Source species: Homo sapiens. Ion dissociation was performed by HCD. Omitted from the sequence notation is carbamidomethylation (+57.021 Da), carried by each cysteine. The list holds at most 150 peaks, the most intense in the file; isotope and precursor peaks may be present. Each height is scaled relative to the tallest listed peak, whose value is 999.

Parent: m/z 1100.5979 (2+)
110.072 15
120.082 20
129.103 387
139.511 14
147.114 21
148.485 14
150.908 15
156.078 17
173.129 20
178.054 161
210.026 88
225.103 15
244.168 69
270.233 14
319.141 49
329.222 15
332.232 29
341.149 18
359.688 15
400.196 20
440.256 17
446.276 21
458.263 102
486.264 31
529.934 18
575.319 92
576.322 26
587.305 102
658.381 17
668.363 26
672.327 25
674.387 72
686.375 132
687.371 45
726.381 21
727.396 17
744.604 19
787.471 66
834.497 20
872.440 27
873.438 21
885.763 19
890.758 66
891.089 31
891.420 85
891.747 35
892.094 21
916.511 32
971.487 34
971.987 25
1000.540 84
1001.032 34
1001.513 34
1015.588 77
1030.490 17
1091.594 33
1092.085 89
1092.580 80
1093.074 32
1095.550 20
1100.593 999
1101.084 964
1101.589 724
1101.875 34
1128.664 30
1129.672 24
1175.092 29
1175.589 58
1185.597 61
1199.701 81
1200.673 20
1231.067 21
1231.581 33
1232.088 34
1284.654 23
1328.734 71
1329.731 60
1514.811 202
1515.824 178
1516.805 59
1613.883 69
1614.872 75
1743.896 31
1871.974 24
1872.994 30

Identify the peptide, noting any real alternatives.
SLKEEVGEEAIVELVENGKK
Match confidence: 99%
Alternatives: none

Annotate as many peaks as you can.
y1 +K 147.114
y3 +GK 332.232
y4 +N 446.276
y5 +E 575.319
y6 +V 674.387
y7 +L 787.471
y8 +E 916.511
y9 +V 1015.588
y10 +I 1128.664
y11 +A 1199.701
y12 +E 1328.734
y14 +GE 1514.811
y15 +V 1613.883
y17 +EE 1871.974
y18 2+ +K 1000.540
b3 +SLK 329.222
b4 +E 458.263
b5 +E 587.305
b6 +V 686.375
b8 +GE 872.440
b11 +EAI 1185.597
b12 +V 1284.654
y1-H2O 129.103
b4-H2O 440.256
b6-H2O 668.363
b7-NH3 726.381
a2 173.129
a6 658.381
precursor-H2O 2+ 1091.594
precursor-NH3 2+ 1092.085
precursor 2+ 1100.593
y5 isotope 576.322
b8 isotope 873.438
precursor-NH3 2+ isotope 1092.580
precursor-NH3 2+ 2nd isotope 1093.074
y10 isotope 1129.672
y12 isotope 1329.731
y14 isotope 1515.824

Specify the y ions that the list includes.
y1, y3, y4, y5, y6, y7, y8, y9, y10, y11, y12, y14, y15, y17 and y18.

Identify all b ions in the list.
b3, b4, b5, b6, b8, b11 and b12.

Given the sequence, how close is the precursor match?
Since the calculated m/z is 1100.5890, the error works out to +8.1 ppm.